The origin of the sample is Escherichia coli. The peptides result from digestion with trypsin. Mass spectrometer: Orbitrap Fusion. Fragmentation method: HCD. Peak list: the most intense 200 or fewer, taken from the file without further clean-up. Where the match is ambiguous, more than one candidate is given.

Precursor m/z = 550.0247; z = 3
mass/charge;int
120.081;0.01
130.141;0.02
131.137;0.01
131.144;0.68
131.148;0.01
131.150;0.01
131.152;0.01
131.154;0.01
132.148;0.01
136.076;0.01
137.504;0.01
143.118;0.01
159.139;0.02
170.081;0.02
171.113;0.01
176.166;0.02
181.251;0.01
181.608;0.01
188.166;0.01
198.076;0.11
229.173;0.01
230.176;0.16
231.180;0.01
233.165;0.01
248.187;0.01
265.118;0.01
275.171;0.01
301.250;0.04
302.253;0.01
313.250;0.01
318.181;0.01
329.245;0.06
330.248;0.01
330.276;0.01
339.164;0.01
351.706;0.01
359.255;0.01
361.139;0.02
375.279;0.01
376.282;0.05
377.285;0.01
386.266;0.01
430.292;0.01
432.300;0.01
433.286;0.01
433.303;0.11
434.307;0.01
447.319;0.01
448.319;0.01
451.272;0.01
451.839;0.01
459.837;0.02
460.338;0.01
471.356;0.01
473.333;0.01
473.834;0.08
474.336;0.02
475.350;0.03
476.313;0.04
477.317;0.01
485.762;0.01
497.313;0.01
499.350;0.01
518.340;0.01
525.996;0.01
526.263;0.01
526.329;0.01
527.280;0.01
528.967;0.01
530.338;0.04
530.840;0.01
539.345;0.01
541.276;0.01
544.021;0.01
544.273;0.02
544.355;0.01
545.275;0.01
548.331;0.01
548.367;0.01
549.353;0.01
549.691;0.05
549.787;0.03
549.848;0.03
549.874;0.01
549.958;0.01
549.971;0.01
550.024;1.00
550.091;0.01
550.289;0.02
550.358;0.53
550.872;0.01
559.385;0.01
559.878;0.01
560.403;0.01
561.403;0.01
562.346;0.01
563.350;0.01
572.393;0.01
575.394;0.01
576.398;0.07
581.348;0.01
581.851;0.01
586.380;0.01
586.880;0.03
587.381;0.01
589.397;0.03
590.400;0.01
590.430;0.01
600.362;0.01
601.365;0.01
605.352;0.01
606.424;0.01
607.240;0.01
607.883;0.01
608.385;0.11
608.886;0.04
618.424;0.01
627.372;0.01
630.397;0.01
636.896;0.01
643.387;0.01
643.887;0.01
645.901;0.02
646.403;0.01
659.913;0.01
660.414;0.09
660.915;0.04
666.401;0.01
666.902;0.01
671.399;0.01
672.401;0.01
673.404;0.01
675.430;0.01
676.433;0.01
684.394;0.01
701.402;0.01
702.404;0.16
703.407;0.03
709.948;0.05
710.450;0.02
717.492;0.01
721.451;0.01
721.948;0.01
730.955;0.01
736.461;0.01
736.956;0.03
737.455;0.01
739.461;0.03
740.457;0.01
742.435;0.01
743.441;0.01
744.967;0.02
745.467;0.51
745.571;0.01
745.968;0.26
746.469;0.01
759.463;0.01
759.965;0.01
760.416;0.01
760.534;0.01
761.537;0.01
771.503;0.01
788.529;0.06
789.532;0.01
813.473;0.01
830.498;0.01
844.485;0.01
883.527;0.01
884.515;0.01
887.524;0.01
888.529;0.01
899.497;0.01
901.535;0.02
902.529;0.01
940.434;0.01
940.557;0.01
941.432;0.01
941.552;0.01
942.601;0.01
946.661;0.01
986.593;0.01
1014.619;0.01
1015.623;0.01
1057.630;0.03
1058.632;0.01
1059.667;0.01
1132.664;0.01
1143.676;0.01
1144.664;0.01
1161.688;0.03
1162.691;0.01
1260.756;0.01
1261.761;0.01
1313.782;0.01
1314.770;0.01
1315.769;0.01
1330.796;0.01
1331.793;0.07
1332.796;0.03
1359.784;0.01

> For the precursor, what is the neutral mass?
1647.052 Da, found by subtracting 1.00728 from the m/z and multiplying the difference by 3.

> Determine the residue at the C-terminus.
Residue: lysine (K).

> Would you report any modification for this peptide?
Yes, the peptide carries a TMT 6/10/11-plex tag on the N-terminus, a TMT 6/10/11-plex tag on K4, deamidation on N7 and a TMT 6/10/11-plex tag on K9.

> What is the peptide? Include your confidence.
(tmt)-VFIK(tmt)PGN(deam)GK(tmt) (prob. 99%)

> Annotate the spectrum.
[(120.08, "imm. F"), (130.14, "tag reporter"), (131.14, "tag reporter"), (131.14, "tag reporter"), (131.15, "tag reporter"), (131.15, "tag reporter"), (131.15, "tag reporter"), (301.25, "a1"), (302.25, "a1 iso1"), (329.25, "b1"), (330.25, "b1 iso1"), (351.71, "y5++"), (359.26, "y1-NH3"), (376.28, "y1"), (377.29, "y1 iso1"), (433.30, "y2"), (434.31, "y2 iso1"), (448.32, "a2"), (473.83, "b4++"), (474.34, "b4++ iso1"), (476.31, "b2"), (477.32, "b2 iso1"), (530.34, "y6++"), (530.84, "y6++ iso1"), (544.02, "prec-H2O+++"), (544.36, "prec-H2O+++ iso1"), (548.33, "y3"), (550.02, "prec+++"), (550.36, "prec+++ iso1"), (561.40, "a3"), (586.88, "y7++"), (587.38, "y7++ iso1"), (589.40, "b3"), (590.40, "b3 iso1"), (605.35, "y4"), (608.39, "b7++"), (608.89, "b7++ iso1"), (618.42, "internal-FIK(tmt)"), (627.37, "internal-K(tmt)PGN(deam)"), (636.90, "b8++"), (660.41, "y8++"), (660.92, "y8++ iso1"), (702.40, "y5"), (703.41, "y5 iso1"), (946.66, "b4"), (1059.67, "y6")]

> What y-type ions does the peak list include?
y1, y2, y3, y4, y5, y6, y7 and y8.

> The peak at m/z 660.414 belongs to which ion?
The peak at m/z 660.414 belongs to y8++, i.e. the last 8 residues (FIKPGNGK), charge 2+.

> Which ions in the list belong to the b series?
b1, b2, b3, b4, b7 and b8.